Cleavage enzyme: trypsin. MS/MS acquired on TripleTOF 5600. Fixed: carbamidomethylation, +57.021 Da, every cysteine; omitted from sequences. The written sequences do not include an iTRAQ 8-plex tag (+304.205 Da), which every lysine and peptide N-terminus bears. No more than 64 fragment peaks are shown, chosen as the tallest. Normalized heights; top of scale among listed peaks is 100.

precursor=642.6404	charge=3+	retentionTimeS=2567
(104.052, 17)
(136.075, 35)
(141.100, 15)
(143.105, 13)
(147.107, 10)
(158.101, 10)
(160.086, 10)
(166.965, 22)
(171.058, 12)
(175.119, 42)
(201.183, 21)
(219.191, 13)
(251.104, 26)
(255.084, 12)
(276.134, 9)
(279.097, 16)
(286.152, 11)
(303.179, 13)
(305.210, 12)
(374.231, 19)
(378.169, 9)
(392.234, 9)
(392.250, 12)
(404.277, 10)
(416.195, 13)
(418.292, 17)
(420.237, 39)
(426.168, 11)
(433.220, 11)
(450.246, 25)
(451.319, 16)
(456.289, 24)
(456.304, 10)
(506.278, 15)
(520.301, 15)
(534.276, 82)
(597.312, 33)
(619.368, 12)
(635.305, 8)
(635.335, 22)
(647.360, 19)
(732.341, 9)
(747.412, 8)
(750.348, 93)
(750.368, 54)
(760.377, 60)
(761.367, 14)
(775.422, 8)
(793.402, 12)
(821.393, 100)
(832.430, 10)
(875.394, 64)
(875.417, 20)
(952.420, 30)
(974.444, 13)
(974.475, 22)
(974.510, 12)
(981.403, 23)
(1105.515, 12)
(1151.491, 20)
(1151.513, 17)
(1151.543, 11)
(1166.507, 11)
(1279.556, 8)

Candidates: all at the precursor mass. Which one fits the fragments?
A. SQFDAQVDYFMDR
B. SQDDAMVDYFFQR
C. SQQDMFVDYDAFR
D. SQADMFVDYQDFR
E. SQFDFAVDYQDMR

B - SQDDAMVDYFFQR. b and y ions with a match: 3 for A, 15 for B, 3 for C, 3 for D and 3 for E.

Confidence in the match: 90%
Fragment matches:
104.052	Imm-M
136.075	Imm-Y
175.119	y1
251.104	internal DY-28
276.134	internal FQ
279.097	internal DY
286.152	y2-17
303.179	y2
305.210	intact tag
378.169	internal VDY
392.250	b1
426.168	internal DYF
433.220	y3-17
450.246	y3
520.301	b2
597.312	y4
635.335	b3
732.341	b4-18
750.348	b4
760.377	y5
793.402	a5
821.393	b5
875.394	y6
952.420	b6
974.475	y7
1105.515	y8
1166.507	b8